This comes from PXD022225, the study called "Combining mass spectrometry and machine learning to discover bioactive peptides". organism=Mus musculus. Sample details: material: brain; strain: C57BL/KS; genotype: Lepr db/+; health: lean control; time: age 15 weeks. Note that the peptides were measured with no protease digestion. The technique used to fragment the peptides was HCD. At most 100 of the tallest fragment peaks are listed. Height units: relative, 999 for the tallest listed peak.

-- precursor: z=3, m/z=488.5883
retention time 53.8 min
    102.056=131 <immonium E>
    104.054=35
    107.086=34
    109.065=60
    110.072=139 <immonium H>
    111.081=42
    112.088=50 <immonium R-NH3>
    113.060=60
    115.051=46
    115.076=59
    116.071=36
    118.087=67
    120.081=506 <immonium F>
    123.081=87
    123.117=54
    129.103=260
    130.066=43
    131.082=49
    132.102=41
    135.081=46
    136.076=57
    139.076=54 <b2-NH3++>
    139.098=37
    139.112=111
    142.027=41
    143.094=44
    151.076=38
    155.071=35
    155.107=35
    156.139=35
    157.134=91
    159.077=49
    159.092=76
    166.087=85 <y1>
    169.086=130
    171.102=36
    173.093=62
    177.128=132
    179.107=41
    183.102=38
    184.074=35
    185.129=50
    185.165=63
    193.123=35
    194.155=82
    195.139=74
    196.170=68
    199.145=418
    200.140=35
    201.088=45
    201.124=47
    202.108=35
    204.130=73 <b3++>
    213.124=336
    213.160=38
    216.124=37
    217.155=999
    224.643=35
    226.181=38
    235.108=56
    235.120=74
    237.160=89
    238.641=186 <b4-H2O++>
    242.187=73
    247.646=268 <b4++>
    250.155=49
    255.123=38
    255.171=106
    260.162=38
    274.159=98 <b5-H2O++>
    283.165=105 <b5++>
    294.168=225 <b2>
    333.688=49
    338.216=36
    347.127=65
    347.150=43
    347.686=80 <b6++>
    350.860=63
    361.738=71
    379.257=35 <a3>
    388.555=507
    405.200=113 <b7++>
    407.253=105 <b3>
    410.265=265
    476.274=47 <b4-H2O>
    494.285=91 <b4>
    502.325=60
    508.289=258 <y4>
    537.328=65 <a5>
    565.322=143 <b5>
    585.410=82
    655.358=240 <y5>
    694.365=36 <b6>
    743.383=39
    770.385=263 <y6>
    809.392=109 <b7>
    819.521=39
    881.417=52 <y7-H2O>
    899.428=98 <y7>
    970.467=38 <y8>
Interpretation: RHLSAEDFSRVF
Probability: 0.99
PTMs: none
Chemical formula: C65H98N20O19
Calculated monoisotopic mass: 1462.7317 Da
Precursor mass error: +7.7 ppm
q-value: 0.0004
From protein: Dematin (Dmtn, Q9WV69)
Organism: Mus musculus
Observed mass: 1462.743 Da
Order not shown by the fragments: R1-H2, S9-V11